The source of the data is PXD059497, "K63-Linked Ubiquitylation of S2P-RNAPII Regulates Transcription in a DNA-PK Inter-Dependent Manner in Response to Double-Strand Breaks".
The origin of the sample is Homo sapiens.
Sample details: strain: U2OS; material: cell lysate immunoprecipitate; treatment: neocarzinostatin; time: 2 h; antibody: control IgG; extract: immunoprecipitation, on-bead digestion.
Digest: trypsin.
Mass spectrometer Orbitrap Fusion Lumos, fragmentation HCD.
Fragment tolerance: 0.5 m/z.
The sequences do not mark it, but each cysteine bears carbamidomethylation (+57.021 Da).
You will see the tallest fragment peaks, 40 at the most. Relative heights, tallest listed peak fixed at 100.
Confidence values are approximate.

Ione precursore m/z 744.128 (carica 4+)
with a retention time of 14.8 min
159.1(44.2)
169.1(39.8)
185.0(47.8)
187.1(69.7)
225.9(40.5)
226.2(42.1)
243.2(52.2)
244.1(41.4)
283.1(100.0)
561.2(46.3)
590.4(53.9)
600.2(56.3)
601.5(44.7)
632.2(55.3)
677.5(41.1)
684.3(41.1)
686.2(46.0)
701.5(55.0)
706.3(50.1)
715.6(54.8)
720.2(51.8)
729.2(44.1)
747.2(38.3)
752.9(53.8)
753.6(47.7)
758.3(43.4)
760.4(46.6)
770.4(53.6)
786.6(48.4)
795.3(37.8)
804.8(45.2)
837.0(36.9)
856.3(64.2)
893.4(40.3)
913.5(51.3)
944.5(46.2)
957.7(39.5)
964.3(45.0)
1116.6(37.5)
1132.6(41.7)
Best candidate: no confident match
Precursor neutral mass: 2972.483 Da